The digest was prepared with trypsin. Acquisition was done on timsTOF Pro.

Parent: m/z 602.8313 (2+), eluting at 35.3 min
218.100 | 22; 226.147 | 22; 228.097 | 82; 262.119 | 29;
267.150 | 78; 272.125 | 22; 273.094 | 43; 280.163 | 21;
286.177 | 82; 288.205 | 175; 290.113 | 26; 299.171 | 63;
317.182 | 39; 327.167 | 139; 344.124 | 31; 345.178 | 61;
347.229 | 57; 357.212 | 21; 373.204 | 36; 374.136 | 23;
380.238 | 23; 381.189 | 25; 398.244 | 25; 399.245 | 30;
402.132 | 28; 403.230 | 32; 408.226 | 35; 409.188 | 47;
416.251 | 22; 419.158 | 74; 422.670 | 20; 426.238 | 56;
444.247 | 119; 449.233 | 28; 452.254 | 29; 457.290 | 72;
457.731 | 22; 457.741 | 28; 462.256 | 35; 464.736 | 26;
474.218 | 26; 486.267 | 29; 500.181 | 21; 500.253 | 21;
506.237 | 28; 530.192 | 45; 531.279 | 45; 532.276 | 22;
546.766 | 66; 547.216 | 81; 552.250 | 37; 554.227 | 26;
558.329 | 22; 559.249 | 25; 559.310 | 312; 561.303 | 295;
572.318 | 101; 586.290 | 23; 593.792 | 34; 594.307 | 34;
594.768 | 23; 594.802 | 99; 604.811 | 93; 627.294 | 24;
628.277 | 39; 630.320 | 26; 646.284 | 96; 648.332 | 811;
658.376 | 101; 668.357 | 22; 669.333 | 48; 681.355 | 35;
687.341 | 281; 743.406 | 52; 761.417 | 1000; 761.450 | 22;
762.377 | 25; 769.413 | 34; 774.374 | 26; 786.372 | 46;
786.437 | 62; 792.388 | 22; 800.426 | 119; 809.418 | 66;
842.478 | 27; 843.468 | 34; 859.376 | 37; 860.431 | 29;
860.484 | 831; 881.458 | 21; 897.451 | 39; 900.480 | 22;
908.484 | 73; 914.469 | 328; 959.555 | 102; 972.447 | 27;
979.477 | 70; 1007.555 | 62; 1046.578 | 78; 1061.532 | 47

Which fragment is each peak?
288.205	y(2) +IR
403.230	y(3) +D
561.303	y(5) +GT
648.332	y(6) +S
761.417	y(7) +I
860.484	y(8) +V
959.555	y(9) +V
1046.578	y(10) +S
345.178	b(4)
444.247	b(5) +V
486.267	y(4)-H2O
630.320	y(6)-H2O
743.406	y(7)-H2O
842.478	y(8)-H2O
843.468	y(8)-NH3
228.097	b(3)-H2O
327.167	b(4)-H2O
426.238	b(5)-H2O
317.182	a(4)
416.251	a(5)
286.177	internal SVV
357.212	internal VISG

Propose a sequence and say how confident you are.
ASSVVISGTDIR
Match probability: 0.99

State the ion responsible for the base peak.
The peak at m/z 761.417 belongs to y(7), i.e. the last 7 residues (ISGTDIR), charge 1+.